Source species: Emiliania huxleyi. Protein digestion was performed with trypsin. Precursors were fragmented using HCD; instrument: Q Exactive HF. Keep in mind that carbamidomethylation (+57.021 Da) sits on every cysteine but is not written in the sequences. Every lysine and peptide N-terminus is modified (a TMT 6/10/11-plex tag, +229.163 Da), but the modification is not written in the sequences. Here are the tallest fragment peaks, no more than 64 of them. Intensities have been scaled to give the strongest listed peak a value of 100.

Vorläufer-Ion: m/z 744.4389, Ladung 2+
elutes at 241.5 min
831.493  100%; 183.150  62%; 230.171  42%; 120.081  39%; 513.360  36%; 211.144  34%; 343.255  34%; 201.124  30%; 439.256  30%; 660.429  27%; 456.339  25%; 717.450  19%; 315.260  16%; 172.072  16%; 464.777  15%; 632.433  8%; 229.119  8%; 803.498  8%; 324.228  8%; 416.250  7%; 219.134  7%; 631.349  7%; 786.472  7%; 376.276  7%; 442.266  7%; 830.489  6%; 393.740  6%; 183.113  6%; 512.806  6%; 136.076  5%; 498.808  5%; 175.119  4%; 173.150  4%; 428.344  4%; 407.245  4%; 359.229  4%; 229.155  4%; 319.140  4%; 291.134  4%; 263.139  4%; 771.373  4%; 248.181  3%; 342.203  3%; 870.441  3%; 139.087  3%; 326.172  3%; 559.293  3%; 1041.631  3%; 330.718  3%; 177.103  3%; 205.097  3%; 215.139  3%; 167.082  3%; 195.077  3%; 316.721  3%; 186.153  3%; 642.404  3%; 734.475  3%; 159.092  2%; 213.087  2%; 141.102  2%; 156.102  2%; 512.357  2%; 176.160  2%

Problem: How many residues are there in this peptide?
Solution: It has 12 residues.

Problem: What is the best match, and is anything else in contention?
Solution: LIGFGNPLLDIS
P(correct): 0.99

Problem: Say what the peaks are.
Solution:
120.081 imm F
172.072 GN internal
177.103 GF-CO internal
183.150 PL-CO internal
201.124 y2-H2O
205.097 GF internal
211.144 PL internal
219.134 y2
229.119 LD internal
230.171 cleaved tag
315.260 a1
319.140 FGN internal
324.228 PLL internal
342.203 LLD internal
343.255 b1
428.344 a2
439.256 PLLD internal
456.339 b2
513.360 b3
632.433 a4
660.429 b4
717.450 b5
803.498 a6
831.493 b6
1041.631 b8

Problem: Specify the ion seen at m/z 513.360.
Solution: That peak, m/z 513.360, is b3: the first 3 residues (LIG), charge 1+.

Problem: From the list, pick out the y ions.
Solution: y2.

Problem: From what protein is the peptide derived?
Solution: Adenosine kinase (EMIHUDRAFT_434127, R1F2Z0), residues 6 to 17.